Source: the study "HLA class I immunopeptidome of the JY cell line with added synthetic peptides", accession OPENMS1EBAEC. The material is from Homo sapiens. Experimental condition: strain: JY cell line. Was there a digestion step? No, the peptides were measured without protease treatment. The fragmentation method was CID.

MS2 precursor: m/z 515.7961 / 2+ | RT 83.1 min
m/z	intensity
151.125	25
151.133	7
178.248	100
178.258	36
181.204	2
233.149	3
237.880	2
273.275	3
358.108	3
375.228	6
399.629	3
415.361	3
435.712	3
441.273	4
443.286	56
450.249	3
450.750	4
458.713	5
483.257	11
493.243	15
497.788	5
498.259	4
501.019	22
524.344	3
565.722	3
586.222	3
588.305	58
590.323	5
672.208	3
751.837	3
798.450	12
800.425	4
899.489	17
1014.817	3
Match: VLDIM[+15.9949]PLTL, probability 99%
Modified residues: oxidation on M5; Monoisotopic mass: 1029.5780 Da; Backbone bonds with an ion: 4 of 8; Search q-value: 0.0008; From protein: ATP-dependent RNA helicase DDX24 (DDX24, Q9GZR7); Protein positions: 609-617
Ions assigned: 588.305 = b5 | 443.286 = y4 | 899.489 = b8 | 590.323 = y5 | 441.273 = b4 | 800.425 = y7-18 | 233.149 = y2